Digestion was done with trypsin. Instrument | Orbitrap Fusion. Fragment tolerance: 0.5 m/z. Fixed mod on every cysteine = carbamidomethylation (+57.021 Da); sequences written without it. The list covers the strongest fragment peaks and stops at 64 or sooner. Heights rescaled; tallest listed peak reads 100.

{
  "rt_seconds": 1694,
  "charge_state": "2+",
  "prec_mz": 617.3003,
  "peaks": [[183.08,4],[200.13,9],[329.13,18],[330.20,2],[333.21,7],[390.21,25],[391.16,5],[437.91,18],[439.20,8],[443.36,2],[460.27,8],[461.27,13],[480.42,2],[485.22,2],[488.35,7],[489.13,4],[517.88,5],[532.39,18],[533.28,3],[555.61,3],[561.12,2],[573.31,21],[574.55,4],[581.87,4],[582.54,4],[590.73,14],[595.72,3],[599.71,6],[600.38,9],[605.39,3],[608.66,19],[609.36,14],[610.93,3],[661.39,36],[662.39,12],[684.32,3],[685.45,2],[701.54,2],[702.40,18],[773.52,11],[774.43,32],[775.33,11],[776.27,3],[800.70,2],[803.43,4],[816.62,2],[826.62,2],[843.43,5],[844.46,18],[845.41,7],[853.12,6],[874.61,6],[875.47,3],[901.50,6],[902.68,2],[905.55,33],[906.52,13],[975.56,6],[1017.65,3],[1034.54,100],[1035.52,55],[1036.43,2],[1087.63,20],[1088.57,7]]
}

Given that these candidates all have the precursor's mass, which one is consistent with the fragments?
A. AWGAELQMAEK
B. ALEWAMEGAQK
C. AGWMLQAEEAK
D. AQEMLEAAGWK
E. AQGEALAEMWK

It is D, AQEMLEAAGWK.

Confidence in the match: high
Fragment matches: 333.21 = y2, 390.21 = y3, 461.27 = y4, 532.39 = y5, 661.39 = y6, 774.43 = y7, 905.55 = y8, 1034.54 = y9, 517.88 = y9^2, 581.87 = y10^2, 200.13 = b2, 329.13 = b3, 460.27 = b4, 573.31 = b5, 702.40 = b6, 773.52 = b7, 844.46 = b8, 901.50 = b9, 1087.63 = b10, 183.08 = b2-17, 684.32 = b6-18, 608.66 = p-18^2, 391.16 = y3+i, 533.28 = y5+i, 662.39 = y6+i, 775.33 = y7+i, 845.41 = b8+i, 902.68 = b9+i, 906.52 = y8+i, 1035.52 = y9+i, 1088.57 = b10+i